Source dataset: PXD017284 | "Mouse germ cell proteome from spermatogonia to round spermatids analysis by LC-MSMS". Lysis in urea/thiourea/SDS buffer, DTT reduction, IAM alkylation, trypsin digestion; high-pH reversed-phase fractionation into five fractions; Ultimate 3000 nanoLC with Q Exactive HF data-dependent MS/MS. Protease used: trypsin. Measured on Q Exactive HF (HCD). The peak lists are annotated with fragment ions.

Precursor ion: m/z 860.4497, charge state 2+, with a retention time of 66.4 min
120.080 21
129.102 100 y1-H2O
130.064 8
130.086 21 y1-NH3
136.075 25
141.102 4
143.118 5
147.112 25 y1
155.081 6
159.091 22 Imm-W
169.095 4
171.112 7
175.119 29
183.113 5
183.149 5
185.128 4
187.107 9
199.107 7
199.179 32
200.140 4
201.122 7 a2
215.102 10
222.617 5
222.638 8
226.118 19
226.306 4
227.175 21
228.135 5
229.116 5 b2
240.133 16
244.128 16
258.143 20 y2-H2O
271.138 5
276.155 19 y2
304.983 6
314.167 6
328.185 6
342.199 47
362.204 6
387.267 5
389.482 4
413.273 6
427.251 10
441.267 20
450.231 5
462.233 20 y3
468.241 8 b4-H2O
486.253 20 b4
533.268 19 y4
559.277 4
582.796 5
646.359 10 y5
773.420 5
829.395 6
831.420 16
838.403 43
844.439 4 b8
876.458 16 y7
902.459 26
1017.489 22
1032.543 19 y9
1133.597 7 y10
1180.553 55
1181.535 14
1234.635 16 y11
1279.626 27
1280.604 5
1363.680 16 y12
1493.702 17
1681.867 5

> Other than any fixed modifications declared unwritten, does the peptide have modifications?
No, there is none to report.

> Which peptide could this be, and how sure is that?
#1 LDKETTGVMVLAWEK (prob. 99%)

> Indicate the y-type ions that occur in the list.
y1, y2, y3, y4, y5, y7, y9, y10, y11 and y12.

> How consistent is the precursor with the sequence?
Taking 860.4529 as the calculated m/z, the error equals -3.8 ppm.

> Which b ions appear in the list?
b2, b4 and b8.